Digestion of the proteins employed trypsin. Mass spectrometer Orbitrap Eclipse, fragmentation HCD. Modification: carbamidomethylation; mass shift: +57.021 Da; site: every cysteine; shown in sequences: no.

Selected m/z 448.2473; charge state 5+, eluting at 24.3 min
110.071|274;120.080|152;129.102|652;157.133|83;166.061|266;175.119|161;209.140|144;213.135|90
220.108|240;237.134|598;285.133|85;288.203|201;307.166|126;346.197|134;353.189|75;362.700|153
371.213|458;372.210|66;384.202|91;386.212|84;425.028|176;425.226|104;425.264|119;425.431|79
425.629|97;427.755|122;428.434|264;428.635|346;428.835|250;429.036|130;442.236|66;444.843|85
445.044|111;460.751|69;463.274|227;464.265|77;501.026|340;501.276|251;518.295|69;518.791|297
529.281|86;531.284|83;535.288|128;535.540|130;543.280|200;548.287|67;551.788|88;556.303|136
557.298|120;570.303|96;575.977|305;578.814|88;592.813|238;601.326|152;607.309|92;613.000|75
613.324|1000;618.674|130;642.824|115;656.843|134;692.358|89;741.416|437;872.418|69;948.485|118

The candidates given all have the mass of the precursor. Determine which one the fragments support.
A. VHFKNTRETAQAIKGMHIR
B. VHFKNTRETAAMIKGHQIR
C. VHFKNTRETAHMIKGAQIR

Answer A: VHFKNTRETAQAIKGMHIR.

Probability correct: 0.99
Assignments: H immonium at 110.071; F immonium at 120.080; y1 at 175.119; a2 at 209.140; y3^2 at 213.135; b2 at 237.134; int(HF) at 285.133; y2 at 288.203; y5^2 at 307.166; y6-NH3^2 at 362.700; y6^2 at 371.213; b3 at 384.202; y3 at 425.264; y7^2 at 427.755; y18^5 at 428.434; y18^5 iso1 at 428.635; y18^5 iso2 at 428.835; y18^5 iso3 at 429.036; p-NH3^5 at 444.843; p-NH3^5 iso1 at 445.044; y8^2 at 463.274; y9-NH3^2 at 518.791; b9-H2O^2 at 548.287; y4 at 556.303; b9^2 at 557.298; y15^3 at 575.977; b10^2 at 592.813; y5 at 613.324; y16^3 at 618.674; b11^2 at 656.843; b12^2 at 692.358; y6 at 741.416